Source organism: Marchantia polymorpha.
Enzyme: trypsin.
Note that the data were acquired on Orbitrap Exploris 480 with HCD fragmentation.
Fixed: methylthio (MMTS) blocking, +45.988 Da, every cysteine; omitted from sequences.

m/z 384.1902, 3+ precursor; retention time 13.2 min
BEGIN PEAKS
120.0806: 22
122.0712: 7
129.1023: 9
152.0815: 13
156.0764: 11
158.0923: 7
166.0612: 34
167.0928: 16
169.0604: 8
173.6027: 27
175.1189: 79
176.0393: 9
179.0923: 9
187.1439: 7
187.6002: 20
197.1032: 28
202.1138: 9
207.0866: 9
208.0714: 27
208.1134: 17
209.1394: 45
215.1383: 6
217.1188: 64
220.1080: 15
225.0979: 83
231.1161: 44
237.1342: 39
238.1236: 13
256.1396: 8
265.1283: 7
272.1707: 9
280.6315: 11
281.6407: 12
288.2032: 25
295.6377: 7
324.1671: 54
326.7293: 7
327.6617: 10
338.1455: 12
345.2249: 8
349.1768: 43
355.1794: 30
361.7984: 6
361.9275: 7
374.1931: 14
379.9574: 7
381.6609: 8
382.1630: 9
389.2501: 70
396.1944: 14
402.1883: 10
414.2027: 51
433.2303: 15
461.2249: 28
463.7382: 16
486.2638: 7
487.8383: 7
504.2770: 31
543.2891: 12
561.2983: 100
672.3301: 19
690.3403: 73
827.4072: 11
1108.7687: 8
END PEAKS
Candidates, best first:
1) SHVHEGDTIR 0.99
Modifications: none
Chemical formula: C47H75N17O17
Calculated monoisotopic mass: 1149.5527 Da
Backbone bonds with an ion: 9 of 9
Source protein: Low-temperature-induced 65 kDa protein (AXG93_1921s1000, A0A176WLX3)
Species: Marchantia polymorpha
Annotated peaks: y1 (175.12), y2 (288.20), y3 (389.25), y4 (504.28), y5 (561.30), y6 (690.34), y7 (827.41), y7^2 (414.20), y8^2 (463.74), y9^3 (355.18), b2 (225.10), b3 (324.17), b4 (461.22), b4^2 (231.12), b5^2 (295.64), b7^2 (381.66), y1-NH3 (158.09), y4-H2O (486.26), y5-H2O (543.29), y6-H2O (672.33), b2-H2O (207.09), a2 (197.10), a4 (433.23), internal TI-CO (187.14), internal HV-CO (209.14), internal TI (215.14), internal HV (237.13), internal HVH (374.19)